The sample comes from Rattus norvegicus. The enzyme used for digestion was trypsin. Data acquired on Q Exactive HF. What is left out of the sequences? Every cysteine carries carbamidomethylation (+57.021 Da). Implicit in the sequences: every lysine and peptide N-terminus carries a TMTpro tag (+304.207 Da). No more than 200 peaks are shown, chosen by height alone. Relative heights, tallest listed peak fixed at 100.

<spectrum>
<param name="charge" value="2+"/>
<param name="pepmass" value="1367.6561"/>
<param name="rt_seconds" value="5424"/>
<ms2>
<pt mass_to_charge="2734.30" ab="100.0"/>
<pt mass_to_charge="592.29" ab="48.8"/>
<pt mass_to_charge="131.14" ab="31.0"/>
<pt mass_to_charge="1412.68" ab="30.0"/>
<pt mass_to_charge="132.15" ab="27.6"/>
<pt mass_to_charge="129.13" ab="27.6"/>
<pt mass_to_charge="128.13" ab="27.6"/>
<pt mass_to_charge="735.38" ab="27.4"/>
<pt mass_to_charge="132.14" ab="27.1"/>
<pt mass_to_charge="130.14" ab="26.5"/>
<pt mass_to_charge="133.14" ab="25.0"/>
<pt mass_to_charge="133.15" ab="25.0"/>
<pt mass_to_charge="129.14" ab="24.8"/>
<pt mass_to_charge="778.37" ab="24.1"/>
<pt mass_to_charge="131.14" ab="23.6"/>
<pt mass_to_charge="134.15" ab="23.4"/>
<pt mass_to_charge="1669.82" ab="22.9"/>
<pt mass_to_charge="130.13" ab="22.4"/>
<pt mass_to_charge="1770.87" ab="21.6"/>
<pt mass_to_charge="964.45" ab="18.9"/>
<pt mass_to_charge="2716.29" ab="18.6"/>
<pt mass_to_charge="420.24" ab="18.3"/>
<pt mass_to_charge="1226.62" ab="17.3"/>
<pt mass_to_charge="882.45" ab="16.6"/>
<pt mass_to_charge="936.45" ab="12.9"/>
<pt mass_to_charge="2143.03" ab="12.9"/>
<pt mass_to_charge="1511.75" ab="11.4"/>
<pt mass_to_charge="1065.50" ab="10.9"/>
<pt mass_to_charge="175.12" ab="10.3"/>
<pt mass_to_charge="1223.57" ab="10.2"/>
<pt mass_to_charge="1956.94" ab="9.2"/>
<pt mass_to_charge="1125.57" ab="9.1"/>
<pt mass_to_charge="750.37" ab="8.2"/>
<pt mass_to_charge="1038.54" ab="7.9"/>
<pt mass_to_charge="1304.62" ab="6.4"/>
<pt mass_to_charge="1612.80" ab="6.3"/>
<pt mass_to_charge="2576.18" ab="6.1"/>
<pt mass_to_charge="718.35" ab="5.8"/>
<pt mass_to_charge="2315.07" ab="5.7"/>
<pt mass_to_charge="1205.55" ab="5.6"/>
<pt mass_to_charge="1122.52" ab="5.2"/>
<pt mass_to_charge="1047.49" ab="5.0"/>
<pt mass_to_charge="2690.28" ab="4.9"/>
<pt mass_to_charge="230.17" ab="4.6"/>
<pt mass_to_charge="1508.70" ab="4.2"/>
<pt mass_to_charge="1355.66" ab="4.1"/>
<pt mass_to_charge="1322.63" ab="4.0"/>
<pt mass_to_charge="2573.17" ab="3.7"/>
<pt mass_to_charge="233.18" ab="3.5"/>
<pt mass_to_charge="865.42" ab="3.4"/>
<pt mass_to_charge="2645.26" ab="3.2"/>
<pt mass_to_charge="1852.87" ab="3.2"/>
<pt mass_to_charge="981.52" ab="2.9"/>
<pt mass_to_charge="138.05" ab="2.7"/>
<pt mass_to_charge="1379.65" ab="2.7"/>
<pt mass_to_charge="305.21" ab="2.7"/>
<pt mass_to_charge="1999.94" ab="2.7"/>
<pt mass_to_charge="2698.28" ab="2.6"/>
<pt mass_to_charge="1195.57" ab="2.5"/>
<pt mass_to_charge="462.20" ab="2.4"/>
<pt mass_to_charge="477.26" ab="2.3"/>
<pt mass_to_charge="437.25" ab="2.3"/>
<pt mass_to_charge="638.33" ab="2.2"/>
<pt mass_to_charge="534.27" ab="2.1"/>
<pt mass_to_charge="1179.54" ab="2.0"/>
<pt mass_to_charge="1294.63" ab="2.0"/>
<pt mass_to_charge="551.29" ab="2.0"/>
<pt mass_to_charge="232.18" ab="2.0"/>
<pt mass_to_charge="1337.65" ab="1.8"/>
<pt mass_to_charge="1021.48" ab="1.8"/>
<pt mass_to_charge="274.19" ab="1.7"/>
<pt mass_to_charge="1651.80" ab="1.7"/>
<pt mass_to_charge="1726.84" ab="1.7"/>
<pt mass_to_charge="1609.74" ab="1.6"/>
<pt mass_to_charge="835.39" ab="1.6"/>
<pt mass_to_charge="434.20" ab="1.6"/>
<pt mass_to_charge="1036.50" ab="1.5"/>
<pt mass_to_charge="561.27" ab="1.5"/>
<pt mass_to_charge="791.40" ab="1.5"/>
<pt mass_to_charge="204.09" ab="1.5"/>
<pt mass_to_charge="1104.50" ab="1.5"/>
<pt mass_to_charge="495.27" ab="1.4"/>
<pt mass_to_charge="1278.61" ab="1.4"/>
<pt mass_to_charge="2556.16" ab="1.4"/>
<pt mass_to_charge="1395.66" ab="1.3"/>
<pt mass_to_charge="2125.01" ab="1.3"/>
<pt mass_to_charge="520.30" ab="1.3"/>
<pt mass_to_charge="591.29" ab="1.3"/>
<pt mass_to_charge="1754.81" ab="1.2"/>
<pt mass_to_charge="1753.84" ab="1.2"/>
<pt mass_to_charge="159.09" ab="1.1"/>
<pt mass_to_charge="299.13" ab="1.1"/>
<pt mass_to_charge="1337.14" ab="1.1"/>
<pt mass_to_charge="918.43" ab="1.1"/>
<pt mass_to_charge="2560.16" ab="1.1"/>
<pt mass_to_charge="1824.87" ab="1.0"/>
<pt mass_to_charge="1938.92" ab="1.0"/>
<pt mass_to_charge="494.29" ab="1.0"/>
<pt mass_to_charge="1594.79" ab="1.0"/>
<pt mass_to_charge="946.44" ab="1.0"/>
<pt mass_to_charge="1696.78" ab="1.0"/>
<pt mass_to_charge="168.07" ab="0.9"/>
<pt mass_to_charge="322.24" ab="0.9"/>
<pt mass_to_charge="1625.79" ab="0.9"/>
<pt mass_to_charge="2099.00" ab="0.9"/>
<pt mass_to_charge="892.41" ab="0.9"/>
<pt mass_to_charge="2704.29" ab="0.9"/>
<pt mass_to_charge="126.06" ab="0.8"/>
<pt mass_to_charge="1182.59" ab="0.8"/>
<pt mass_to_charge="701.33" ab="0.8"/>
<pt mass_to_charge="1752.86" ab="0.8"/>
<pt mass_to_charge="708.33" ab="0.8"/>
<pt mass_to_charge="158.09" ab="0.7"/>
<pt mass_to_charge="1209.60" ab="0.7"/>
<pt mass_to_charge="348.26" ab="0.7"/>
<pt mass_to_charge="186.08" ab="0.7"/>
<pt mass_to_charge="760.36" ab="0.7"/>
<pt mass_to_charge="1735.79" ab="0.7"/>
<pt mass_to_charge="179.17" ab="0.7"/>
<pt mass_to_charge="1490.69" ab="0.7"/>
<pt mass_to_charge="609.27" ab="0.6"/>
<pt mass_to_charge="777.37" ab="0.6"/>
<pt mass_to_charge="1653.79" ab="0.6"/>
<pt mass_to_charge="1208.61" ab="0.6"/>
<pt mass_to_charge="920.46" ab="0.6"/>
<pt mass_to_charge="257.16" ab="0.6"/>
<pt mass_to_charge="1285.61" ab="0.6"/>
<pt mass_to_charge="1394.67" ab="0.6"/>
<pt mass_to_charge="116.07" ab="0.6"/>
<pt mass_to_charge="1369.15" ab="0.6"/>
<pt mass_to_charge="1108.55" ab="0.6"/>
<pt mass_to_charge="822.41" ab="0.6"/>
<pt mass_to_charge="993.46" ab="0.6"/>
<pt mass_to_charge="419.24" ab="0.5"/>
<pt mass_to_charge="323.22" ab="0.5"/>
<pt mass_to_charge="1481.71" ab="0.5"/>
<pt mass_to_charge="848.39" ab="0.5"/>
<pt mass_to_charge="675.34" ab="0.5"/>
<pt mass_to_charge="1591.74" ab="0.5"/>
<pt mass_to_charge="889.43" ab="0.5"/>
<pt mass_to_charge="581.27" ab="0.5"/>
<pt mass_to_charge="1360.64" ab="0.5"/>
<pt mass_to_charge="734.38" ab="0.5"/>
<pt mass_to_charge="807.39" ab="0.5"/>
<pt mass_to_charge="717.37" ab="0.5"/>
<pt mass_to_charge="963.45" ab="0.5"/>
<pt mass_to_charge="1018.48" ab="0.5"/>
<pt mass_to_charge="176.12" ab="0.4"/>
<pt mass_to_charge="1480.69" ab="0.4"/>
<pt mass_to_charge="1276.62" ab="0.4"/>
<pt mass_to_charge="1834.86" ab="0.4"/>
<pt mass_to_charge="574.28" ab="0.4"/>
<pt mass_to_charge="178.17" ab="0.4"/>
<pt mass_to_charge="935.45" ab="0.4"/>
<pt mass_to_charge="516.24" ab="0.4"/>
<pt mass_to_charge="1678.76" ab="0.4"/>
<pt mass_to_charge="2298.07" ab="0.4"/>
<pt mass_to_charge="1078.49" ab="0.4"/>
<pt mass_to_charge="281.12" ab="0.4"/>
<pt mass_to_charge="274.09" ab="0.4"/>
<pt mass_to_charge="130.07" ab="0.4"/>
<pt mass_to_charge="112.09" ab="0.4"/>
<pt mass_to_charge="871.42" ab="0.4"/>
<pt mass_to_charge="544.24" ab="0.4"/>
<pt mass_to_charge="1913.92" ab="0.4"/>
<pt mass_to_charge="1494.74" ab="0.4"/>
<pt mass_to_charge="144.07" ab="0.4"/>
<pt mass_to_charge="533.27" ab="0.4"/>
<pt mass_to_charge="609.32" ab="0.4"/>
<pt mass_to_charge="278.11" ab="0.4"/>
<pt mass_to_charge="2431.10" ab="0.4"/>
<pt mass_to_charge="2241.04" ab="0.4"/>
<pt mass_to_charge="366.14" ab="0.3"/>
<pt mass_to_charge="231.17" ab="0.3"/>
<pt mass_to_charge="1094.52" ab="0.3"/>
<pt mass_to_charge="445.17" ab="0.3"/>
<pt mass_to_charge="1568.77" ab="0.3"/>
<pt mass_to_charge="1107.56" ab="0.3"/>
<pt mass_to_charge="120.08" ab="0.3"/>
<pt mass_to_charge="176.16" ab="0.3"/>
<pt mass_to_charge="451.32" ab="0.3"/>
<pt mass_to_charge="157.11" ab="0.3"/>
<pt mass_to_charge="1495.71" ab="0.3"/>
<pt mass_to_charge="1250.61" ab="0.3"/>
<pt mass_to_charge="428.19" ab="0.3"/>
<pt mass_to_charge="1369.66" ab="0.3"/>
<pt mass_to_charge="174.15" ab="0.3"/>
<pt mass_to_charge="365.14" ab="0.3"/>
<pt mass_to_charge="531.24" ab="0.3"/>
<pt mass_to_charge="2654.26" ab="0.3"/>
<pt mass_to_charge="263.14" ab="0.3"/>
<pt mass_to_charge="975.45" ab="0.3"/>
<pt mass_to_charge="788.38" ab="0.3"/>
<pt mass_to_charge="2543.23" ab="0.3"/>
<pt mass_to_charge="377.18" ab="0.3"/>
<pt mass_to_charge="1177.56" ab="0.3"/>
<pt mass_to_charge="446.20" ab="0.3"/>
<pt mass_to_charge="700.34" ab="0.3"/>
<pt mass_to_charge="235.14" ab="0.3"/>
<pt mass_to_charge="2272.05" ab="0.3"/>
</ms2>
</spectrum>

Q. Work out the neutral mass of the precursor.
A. Applying (m/z − 1.00728) × 2 yields 2733.298 Da.

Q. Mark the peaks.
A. imm R-NH3 = 112.09, imm F = 120.08, reporter ion = 128.13, reporter ion = 129.13, reporter ion = 129.14, reporter ion = 130.13, reporter ion = 130.14, reporter ion = 131.14, reporter ion = 131.14, reporter ion = 132.14, reporter ion = 132.15, reporter ion = 133.14, reporter ion = 133.15, reporter ion = 134.15, y1-H2O = 157.11, y1-NH3 = 158.09, imm W = 159.09, y1 = 175.12, y1 iso1 = 176.12, internal YV-CO = 235.14, y2-NH3 = 257.16, internal YV = 263.14, y2 = 274.19, internal NY = 278.11, internal PSN-H2O = 281.12, internal PSN = 299.13, tag ion = 305.21, internal SNY = 365.14, internal NYV = 377.18, y3-H2O = 419.24, b1 = 420.24, y3 = 437.25, internal WTGT = 446.20, internal PSNY = 462.20, b2 = 477.26, y4-NH3 = 534.27, y4 = 551.29, internal PSNYV = 561.27, b3-H2O = 574.28, b3 = 592.29, y5 = 638.33, y6-H2O = 717.37, y6-NH3 = 718.35, y6 = 735.38, a4 = 750.37, b4-H2O = 760.36, b4 = 778.37, y7-NH3 = 865.42, y7 = 882.45, a5 = 936.45, b5-H2O = 946.44, b5 = 964.45, y8 = 981.52, y9 = 1038.54, b6-H2O = 1047.49, b6 = 1065.50, a7 = 1094.52, b7-H2O = 1104.50, y10-H2O = 1107.56, y10-NH3 = 1108.55, b7 = 1122.52, y10 = 1125.57, a8 = 1195.57, b8-H2O = 1205.55, y11-H2O = 1208.61, y11-NH3 = 1209.60, b8 = 1223.57, y11 = 1226.62, a9 = 1294.63, b9-H2O = 1304.62, b9 = 1322.63, y12 = 1355.66, b10 = 1379.65, y13-H2O = 1394.67, y13-NH3 = 1395.66, y13 = 1412.68, a11 = 1480.69, a11 iso1 = 1481.71, b11-H2O = 1490.69, b11 = 1508.70, y14 = 1511.75, b12-H2O = 1591.74, y15-H2O = 1594.79, b12 = 1609.74, y15 = 1612.80, y16-H2O = 1651.80, y16 = 1669.82, b13-H2O = 1678.76, b13 = 1696.78, b14-H2O = 1735.79, y17-H2O = 1752.86, y17-NH3 = 1753.84, y17 = 1770.87, a15 = 1824.87, b15-H2O = 1834.86, b15 = 1852.87, y18-H2O = 1938.92, y18 = 1956.94, b16 = 1999.94, y19-H2O = 2125.01, y19 = 2143.03, y20-NH3 = 2241.04, b19 = 2298.07, y21 = 2315.07, prec = 2734.30

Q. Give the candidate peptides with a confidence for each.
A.
- DGDWWTGTVGETSGVFPSNYVR (99%)

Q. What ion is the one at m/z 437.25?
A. Ion: y3. m/z: 437.25. Corresponds to the last 3 residues (YVR), charge 1+.